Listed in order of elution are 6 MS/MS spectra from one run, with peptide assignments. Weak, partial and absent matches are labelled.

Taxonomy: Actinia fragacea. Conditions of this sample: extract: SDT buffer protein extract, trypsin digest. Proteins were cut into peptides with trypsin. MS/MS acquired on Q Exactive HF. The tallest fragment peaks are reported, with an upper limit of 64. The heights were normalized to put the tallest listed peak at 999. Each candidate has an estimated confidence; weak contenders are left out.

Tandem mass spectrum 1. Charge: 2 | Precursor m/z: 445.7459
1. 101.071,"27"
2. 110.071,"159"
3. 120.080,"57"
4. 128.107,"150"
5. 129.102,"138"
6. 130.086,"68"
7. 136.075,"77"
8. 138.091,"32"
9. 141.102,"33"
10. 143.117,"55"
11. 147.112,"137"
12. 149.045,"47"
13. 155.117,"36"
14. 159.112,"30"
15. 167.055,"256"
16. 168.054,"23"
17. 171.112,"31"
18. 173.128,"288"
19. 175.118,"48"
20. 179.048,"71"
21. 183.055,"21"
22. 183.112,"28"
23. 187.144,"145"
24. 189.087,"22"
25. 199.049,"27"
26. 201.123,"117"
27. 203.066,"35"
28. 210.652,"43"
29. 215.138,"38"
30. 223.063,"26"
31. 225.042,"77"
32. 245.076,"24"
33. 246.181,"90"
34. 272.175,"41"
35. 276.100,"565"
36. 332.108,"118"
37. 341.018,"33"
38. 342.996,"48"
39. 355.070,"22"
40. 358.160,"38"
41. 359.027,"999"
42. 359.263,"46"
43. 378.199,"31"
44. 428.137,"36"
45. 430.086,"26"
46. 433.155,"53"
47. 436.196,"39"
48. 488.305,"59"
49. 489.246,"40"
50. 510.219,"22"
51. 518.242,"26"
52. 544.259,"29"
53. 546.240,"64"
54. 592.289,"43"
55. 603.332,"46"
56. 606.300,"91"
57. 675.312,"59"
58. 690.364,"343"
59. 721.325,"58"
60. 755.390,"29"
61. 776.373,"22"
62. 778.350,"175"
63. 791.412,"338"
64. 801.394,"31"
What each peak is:
147.11 → y1 +K
246.18 → y2 +V
359.26 → y3 +L
488.31 → y4 +E
603.33 → y5 +D
690.36 → y6 +S
791.41 → y7 +T
201.12 → b2 +VT
129.10 → y1-H2O
130.09 → y1-NH3
183.11 → b2-H2O
173.13 → a2
332.11 → int(SDE)
358.16 → int(DEL)
433.16 → int(TSDE)
Call: VTSDELVK
Assignment confidence: secure, 99%
Theoretical neutral mass: 889.4757 Da; Measured neutral mass: 889.477 Da; Stretches of unproven order: none

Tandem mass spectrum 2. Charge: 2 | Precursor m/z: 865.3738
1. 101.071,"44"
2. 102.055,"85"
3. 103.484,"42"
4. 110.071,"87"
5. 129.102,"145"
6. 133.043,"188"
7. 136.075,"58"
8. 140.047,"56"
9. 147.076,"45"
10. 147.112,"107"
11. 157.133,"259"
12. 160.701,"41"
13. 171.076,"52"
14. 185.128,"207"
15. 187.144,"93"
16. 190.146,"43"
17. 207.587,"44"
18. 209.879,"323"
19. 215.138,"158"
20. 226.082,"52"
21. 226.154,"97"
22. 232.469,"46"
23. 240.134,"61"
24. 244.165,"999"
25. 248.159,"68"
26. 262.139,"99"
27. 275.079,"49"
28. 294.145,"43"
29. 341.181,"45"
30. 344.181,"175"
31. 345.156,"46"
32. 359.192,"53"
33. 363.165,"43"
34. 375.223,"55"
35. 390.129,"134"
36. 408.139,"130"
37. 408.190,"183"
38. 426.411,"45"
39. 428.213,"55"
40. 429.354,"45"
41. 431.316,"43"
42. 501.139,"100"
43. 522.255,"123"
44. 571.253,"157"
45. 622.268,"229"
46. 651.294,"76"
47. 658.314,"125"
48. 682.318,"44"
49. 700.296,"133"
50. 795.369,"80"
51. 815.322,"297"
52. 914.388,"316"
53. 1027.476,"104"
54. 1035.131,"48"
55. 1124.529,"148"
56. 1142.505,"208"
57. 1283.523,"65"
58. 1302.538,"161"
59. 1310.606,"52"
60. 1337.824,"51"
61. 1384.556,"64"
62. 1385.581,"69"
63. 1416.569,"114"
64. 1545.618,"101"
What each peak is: no ion series assigned
Call: unidentified
Measured neutral mass: 1728.733 Da

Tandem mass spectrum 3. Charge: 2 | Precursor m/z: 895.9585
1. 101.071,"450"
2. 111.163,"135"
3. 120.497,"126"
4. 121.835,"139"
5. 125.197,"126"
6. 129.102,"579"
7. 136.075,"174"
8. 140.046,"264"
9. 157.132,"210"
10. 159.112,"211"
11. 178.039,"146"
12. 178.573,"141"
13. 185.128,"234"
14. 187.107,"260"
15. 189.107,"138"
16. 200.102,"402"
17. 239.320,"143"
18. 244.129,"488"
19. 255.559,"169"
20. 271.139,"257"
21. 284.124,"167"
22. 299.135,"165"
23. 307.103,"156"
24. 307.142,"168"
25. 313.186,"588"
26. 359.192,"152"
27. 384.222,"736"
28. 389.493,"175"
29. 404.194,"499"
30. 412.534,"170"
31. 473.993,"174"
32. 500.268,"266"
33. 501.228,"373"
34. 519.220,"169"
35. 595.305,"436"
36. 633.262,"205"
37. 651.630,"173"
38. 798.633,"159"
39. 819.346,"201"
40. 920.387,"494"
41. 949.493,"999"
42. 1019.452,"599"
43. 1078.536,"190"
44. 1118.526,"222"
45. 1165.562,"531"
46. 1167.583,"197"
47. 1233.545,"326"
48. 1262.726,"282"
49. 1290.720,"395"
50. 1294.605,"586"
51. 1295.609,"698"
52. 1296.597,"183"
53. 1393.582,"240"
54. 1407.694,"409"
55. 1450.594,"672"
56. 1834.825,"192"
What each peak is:
1165.56 → y9
1294.61 → y10 +E
1407.69 → y11 +L
185.13 → b2 +LA
313.19 → b3 +Q
384.22 → b4 +A
157.13 → a2
101.07 → imm. Q
1295.61 → y10 isotope
Call: LAQALEMENVM(ox)LEKR
Assignment confidence: uncertain, 45%
Runners-up: LAQALEM(ox)ENVMLEKR (outside chance, 30%); none of these (outside chance, 25%)
Localization is not certain.
Measured neutral mass: 1789.902 Da

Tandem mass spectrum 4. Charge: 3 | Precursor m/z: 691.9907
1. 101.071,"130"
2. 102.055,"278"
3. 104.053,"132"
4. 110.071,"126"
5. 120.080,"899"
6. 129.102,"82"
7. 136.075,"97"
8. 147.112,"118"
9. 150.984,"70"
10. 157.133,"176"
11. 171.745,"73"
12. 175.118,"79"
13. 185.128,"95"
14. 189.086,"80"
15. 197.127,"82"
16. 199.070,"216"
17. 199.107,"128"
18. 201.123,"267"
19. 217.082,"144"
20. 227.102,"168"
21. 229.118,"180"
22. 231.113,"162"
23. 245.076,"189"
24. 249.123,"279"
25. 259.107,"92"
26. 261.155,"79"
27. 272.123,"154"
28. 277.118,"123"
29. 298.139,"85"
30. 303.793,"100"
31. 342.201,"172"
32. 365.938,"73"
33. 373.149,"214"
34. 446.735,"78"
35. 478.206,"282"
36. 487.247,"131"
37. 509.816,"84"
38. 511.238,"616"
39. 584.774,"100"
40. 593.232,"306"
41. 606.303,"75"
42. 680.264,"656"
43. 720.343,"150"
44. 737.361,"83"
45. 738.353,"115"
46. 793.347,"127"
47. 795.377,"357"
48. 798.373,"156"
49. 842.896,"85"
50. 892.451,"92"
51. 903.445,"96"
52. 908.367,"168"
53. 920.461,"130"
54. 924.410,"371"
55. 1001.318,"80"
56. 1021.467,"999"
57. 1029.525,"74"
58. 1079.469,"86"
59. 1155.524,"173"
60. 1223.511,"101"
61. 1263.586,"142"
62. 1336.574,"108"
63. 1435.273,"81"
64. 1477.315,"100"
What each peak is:
147.11 → y1 +K
261.16 → y3 +GG
478.21 → y5 +GC(cam)
593.23 → y6 +D
680.26 → y7 +S
793.35 → y8 +L
908.37 → y9 +D
1223.51 → y12 +SVE
277.12 → b2 +EF
738.35 → b6
129.10 → y1-H2O
259.11 → b2-H2O
373.15 → b3-H2O
720.34 → b6-H2O
920.46 → b8-H2O
1263.59 → b11-H2O
102.06 → a1
249.12 → a2
110.07 → imm. H
120.08 → imm. F
Call: EFNPLHLSVEDLSDGC(cam)GGK
Assignment confidence: secure, 99%
Theoretical neutral mass: 2072.9473 Da; Measured neutral mass: 2072.950 Da; Stretches of unproven order: E1-F2, N3-H6, S8-E10, G15-C16

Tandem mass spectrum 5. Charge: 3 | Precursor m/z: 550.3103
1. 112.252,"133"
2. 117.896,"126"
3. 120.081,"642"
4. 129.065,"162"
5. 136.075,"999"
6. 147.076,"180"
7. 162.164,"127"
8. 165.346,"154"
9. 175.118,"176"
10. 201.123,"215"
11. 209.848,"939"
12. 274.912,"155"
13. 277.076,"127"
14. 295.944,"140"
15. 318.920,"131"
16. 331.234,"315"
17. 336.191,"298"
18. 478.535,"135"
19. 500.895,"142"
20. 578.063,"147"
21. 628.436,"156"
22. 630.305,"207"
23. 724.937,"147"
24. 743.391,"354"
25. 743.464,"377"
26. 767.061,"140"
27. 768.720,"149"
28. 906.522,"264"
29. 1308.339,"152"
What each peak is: no ion series assigned
Call: no confident match
Measured neutral mass: 1647.909 Da

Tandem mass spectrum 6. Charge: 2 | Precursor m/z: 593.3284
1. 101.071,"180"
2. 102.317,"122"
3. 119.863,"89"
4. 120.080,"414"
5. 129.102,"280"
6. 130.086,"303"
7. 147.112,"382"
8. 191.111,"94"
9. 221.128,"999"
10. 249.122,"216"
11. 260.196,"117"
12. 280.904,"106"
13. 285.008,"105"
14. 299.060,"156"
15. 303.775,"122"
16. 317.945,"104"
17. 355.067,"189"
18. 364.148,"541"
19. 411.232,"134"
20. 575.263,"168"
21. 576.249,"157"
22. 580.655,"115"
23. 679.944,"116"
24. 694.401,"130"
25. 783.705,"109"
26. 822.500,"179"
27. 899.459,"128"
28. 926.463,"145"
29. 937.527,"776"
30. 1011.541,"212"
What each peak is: no ion series assigned
Call: no peptide assigned
Measured neutral mass: 1184.642 Da